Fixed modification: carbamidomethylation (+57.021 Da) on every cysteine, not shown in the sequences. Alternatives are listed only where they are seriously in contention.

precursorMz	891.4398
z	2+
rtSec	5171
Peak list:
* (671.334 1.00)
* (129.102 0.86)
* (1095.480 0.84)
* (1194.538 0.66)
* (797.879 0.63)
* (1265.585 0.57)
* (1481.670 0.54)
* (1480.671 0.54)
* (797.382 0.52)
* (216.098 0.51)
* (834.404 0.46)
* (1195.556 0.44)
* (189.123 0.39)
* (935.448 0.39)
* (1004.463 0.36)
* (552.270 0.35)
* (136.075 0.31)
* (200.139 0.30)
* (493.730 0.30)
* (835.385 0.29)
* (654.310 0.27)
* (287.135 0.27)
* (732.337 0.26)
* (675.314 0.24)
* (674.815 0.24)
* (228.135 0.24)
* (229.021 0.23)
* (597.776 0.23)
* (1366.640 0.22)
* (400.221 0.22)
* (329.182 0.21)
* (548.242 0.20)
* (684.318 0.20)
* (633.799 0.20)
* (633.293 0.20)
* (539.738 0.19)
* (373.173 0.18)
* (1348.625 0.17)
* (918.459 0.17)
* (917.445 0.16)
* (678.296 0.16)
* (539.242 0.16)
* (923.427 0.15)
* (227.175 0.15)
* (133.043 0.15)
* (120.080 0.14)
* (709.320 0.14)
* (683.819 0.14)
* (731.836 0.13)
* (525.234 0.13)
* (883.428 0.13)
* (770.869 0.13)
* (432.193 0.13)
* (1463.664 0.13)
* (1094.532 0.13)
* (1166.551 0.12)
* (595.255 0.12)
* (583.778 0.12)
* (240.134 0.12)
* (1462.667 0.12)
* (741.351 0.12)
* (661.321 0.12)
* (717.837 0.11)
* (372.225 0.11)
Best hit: KEDQGIYTCVATNILG (99%)
Elemental formula: C76H124N20O27S; Theoretical neutral mass: 1780.8666 Da; Precursor error: -0.8 ppm; Share of listed intensity explained: 71%; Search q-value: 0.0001; From protein: Neurofascin (NFASC, O94856); Protein's organism: Homo sapiens; Precursor neutral mass: 1780.865 Da
Peaks accounted for: y2 = 189.12; b3 = 373.17; b6 = 671.33; b7 = 834.40; b8 = 935.45; b9 = 1095.48; b9++ = 548.24; b10 = 1194.54; b10++ = 597.78; b11 = 1265.59; b11++ = 633.29; b12 = 1366.64; b12++ = 683.82; b13 = 1480.67; b14++ = 797.38; y10-NH3 = 1094.53; b2-H2O = 240.13; b6-NH3 = 654.31; b8-H2O = 917.45; b9-H2O++ = 539.24; b12-H2O = 1348.63; b12-H2O++ = 674.82; b12-NH3++ = 675.31; b13-H2O = 1462.67; b13-NH3 = 1463.66; b13-H2O++ = 731.84; a10 = 1166.55; int. NI-CO = 200.14; int. TN = 216.10; int. IL = 227.18; int. NI = 228.14; int. ATN = 287.14; int. TNI = 329.18; int. ATNI = 400.22; int. TCVA = 432.19; immonium C(cam) = 133.04; immonium Y = 136.08; b11++ 13C = 633.80; b12++ 13C = 684.32; b14++ 13C = 797.88; b13 13C = 1481.67

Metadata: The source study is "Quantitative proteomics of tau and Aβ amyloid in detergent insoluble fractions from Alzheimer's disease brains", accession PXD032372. The material is from Homo sapiens. Conditions of this sample: material: frontal cortex; clinical group: Alzheimer's disease. Cleavage enzyme: Lys-N. Fragmentation: HCD; instrument: Orbitrap Eclipse.